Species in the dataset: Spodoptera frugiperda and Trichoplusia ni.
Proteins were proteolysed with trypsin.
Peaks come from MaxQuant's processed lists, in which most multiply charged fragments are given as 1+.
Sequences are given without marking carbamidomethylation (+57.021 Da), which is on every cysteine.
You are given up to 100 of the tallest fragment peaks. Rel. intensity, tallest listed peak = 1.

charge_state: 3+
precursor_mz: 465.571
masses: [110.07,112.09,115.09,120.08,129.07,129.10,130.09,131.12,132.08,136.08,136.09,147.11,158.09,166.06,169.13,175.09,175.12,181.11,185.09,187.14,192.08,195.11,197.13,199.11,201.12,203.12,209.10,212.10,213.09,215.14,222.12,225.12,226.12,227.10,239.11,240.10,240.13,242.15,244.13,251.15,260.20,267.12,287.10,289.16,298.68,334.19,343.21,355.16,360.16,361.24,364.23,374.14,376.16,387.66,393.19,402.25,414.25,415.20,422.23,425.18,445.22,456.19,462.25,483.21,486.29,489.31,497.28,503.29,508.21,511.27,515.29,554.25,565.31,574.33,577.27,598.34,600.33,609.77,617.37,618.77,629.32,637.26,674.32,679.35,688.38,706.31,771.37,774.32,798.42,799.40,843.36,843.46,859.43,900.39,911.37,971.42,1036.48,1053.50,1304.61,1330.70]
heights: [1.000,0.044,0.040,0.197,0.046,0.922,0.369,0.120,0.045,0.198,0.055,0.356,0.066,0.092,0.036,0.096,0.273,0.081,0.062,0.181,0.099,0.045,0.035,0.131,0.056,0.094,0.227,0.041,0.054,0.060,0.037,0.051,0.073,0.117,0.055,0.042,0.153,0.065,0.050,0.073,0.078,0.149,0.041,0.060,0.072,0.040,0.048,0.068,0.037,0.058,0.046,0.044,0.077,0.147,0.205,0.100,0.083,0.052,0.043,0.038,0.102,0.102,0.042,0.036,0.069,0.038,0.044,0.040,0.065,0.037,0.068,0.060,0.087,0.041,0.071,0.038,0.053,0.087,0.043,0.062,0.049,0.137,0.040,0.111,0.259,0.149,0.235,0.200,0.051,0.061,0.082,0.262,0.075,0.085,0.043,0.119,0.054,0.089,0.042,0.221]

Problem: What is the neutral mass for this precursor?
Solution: By the relation M = (m/z − 1.00728) × 3, M is 1393.691 Da.

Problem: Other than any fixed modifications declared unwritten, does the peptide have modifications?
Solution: Yes, the peptide bears oxidation on M1.

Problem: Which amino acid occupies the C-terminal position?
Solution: K = lysine.

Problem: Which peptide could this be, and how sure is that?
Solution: M(+15.99)FEKPEQQTLK [near certain, 99%]

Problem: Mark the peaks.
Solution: 147.11 y1; 260.20 y2; 361.24 y3; 489.31 y4; 617.37 y5; 843.46 y7; 422.23 y7(2+); 486.29 y8(2+); 129.10 y1-H2O; 130.09 y1-NH3; 600.33 y5-NH3; 360.16 b3-CH4SO; 267.12 a2; 120.08 imm F